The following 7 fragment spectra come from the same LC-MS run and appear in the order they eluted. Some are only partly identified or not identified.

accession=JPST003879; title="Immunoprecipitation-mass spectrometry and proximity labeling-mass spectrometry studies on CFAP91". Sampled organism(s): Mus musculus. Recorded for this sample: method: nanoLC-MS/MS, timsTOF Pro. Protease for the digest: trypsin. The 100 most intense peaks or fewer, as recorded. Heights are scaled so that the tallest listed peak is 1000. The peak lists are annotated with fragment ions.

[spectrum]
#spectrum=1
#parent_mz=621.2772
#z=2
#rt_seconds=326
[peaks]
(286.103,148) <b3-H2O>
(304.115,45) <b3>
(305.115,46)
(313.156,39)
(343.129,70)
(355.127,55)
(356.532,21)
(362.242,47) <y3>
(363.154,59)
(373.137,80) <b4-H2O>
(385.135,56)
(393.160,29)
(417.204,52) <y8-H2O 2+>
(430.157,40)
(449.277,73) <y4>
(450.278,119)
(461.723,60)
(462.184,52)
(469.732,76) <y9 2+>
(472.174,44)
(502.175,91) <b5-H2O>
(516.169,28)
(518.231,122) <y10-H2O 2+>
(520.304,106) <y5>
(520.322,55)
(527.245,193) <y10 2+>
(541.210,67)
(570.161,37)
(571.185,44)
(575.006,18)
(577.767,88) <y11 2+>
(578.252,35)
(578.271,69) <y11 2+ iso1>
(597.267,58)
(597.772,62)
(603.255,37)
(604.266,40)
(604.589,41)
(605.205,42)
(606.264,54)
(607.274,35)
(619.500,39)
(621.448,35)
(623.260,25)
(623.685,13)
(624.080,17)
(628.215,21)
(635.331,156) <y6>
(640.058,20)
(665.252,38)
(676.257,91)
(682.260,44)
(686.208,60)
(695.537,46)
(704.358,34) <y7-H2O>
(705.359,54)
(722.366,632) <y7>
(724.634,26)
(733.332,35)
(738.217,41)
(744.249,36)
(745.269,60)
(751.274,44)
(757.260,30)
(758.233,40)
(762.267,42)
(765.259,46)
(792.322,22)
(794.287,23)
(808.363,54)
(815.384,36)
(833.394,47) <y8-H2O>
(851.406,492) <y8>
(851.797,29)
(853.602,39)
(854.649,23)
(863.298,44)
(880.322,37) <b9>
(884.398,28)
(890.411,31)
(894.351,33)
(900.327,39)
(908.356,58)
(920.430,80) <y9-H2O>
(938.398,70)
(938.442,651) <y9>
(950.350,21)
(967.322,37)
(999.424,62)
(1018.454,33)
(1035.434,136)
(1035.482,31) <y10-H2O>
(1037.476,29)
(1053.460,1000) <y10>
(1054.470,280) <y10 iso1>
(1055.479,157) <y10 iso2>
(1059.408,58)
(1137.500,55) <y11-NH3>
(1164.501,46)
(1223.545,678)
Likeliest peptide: STDSESDASSKK
ID confidence: very strong
Molecular formula: C47H80N14O25
Error: -1.7 ppm
Cleavages seen: 9 of 11
Protein: Cylicin-1 (Cylc1, A0A1B0GR13)
Termini: one end was not made by the enzyme

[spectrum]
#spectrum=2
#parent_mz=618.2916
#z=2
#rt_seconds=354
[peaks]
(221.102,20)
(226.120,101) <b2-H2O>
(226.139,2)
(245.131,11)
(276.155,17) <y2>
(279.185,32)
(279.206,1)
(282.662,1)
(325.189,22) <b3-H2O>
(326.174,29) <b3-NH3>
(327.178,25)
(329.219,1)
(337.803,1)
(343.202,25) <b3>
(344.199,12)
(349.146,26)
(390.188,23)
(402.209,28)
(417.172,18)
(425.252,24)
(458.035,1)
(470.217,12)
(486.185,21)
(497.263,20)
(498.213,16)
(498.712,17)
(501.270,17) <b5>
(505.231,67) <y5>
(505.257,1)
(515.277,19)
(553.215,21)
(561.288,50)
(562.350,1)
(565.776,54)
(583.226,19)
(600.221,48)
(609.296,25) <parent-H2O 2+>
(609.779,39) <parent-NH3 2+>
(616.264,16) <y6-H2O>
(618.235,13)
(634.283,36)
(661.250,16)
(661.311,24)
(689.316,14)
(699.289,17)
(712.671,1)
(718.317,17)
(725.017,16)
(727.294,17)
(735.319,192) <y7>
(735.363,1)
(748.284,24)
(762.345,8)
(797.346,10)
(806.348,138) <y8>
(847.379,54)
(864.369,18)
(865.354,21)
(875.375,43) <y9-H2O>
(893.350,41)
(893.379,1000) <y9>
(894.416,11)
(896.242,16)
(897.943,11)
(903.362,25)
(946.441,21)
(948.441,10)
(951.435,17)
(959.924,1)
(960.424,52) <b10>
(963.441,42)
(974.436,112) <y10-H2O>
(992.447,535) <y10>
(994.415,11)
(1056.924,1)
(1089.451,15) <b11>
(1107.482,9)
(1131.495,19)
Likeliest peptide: DKVSATES[+27.9949]GGEK
ID confidence: strong
Molecular formula: C49H82N14O23
Error: +0.7 ppm
Cleavages seen: 7 of 11
Protein: Cylicin-2 (Cylc2, A0A571BEE2)

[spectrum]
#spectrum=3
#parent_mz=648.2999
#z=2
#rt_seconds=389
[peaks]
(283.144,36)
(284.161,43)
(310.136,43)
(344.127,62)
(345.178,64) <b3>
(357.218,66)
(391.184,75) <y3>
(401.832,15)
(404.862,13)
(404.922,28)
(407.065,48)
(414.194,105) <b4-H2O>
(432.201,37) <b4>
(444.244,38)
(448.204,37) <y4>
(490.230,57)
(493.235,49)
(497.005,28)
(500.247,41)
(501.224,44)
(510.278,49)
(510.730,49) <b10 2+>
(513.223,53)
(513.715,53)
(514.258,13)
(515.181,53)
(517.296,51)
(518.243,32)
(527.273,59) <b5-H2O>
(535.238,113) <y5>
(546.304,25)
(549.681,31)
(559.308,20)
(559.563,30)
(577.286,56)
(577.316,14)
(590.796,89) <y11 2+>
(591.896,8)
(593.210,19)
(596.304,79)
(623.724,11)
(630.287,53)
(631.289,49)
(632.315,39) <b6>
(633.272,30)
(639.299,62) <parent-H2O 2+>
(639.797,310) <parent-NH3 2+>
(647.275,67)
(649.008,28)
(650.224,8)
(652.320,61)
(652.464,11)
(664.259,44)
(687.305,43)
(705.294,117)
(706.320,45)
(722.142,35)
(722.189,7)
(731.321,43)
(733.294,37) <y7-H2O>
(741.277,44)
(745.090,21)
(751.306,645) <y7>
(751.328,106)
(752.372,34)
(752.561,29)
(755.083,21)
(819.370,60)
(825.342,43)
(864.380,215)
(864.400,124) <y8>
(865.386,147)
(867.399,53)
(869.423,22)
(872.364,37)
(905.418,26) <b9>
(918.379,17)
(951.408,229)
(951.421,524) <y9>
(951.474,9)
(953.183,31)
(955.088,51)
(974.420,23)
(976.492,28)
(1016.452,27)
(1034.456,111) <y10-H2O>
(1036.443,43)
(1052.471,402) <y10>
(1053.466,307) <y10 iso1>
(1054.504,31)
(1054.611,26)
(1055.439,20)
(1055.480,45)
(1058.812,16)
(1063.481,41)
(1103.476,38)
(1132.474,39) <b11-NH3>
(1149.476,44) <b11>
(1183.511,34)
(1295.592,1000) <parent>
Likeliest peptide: DKTSISESGS[+27.9949]EK
ID confidence: strong
Molecular formula: C51H86N14O25
Error: -2.8 ppm
Cleavages seen: 11 of 11
Protein: Isoform 2 of Cylicin-2 (Cylc2, A0A571BEE2-2)

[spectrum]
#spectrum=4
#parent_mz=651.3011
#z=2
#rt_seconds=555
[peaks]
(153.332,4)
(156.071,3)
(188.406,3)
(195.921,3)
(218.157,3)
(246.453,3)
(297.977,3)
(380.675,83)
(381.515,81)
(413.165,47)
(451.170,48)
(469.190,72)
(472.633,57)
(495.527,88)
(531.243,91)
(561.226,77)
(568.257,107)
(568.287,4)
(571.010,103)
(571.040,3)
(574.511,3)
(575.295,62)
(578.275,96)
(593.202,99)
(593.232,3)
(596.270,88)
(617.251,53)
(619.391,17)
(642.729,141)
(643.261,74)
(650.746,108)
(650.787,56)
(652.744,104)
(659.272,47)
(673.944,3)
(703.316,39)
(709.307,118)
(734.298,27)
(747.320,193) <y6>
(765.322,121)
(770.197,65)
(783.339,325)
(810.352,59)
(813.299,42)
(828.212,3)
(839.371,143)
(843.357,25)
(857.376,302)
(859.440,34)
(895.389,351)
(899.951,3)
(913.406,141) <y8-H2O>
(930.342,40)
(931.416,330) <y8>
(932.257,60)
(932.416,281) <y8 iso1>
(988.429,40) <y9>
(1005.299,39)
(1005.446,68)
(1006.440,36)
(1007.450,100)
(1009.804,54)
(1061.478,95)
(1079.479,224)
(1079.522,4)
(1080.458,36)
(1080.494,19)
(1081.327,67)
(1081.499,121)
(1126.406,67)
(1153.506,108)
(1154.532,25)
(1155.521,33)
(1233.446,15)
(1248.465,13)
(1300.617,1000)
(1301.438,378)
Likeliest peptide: KQGGSPDE[+57.0215]PDSK
ID confidence: very weak
Alternatives: KQGGSPD[+57.0215]EPDSK (very weak); KQGGSPDEPD[+57.0215]SK (very weak)

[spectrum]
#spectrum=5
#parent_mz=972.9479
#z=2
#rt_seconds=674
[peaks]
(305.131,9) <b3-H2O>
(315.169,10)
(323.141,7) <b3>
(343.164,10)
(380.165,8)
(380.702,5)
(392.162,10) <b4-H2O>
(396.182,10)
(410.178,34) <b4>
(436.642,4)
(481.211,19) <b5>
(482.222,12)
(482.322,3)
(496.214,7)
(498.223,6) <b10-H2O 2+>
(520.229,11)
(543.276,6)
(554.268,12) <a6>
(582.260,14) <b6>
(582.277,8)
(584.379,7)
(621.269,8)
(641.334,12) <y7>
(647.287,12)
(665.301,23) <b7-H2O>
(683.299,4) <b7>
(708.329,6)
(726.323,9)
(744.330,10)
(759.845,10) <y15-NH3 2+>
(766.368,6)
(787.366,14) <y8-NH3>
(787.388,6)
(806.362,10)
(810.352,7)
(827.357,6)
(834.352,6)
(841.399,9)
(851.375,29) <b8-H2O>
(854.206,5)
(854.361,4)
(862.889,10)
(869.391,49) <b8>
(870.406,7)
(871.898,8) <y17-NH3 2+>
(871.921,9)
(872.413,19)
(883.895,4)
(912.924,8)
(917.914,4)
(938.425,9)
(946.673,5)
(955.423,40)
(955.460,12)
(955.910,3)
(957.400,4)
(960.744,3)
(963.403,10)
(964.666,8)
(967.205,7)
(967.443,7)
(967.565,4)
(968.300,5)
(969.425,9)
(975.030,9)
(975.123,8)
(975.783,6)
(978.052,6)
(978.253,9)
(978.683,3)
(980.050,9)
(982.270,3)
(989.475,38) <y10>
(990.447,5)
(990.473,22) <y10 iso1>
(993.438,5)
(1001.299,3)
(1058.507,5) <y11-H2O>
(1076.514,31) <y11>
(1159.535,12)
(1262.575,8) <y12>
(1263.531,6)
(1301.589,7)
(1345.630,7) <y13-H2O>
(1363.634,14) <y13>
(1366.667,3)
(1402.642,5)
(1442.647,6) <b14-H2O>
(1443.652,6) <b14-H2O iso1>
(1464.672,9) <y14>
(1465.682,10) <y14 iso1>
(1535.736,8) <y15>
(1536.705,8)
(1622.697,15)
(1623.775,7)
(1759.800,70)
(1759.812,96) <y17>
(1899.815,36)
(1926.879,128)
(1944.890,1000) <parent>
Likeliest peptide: NAHSATTWSGQYVGGAE[-18.0106]AR
ID confidence: very weak

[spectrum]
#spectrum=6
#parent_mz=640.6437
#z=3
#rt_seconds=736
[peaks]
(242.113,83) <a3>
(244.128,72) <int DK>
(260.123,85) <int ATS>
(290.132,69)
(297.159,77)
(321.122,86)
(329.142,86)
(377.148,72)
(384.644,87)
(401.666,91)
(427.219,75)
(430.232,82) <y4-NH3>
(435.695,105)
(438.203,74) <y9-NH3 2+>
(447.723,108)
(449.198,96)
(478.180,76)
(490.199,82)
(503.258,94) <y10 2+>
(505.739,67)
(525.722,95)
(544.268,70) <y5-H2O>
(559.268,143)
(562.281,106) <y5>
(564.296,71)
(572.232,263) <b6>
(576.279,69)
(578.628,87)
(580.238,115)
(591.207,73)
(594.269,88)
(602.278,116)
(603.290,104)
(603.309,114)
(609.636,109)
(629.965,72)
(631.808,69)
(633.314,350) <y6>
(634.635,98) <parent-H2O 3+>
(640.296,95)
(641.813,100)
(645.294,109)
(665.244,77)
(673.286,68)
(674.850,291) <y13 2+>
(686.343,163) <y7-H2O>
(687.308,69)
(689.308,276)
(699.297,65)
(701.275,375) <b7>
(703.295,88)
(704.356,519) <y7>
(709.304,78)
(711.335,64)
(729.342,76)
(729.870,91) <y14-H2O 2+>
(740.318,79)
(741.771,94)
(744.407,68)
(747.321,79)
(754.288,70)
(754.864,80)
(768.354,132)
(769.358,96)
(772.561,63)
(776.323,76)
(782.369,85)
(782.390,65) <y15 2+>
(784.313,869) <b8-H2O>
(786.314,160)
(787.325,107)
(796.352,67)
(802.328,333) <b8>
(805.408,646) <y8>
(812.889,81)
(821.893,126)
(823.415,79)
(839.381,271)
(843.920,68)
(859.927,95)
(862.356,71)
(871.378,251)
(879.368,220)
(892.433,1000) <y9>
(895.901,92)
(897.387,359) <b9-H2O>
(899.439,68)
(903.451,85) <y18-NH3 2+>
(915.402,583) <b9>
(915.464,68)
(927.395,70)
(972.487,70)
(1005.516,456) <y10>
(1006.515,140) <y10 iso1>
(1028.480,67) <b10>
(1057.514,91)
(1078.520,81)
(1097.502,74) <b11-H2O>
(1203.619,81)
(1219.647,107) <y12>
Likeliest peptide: D[-18.0106]ATSSQETLLSTAADKDGK
ID confidence: very weak
Alternatives: DAT[-18.0106]SSQETLLSTAADKDGK (very weak); DATS[-18.0106]SQETLLSTAADKDGK (very weak)
Protein: Cylicin-2 (Cylc2, A0A571BEE2)

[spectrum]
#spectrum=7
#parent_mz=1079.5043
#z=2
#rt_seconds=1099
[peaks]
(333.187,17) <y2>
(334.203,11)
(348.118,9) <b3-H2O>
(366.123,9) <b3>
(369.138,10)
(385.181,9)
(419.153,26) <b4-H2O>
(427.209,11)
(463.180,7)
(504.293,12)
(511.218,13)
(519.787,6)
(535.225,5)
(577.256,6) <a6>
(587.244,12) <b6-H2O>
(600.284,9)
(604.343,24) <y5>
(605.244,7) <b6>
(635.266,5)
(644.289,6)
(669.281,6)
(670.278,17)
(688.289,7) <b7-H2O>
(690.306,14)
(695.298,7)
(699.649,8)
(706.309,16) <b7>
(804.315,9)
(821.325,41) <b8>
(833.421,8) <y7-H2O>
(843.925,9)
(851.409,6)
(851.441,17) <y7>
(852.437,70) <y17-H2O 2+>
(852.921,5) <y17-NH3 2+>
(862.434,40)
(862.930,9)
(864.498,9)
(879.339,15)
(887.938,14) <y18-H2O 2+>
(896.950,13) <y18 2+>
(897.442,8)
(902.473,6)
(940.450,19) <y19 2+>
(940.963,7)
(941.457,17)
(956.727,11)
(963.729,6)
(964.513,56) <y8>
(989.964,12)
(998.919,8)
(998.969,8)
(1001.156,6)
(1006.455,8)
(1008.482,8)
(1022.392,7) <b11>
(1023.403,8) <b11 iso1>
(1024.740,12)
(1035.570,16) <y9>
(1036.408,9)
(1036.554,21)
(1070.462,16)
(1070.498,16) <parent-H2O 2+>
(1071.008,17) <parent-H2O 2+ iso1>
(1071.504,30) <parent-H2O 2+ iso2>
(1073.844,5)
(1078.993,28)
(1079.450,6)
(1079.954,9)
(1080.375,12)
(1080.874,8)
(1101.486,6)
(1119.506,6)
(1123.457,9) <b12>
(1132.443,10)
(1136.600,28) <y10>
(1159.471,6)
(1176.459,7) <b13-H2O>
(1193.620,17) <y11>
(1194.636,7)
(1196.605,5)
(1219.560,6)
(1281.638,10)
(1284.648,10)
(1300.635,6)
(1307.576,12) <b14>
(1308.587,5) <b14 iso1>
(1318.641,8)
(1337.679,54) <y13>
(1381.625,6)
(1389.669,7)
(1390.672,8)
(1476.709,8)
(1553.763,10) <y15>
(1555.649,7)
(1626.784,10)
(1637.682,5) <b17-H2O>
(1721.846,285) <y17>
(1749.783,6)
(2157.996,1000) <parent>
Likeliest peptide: YDSAPATDGSGTALGW[+3.9949]TVAWK
ID confidence: strong
Molecular formula: C96H140N24O33
Error: -3.4 ppm
Cleavages seen: 13 of 20
Protein: Streptavidin (P22629)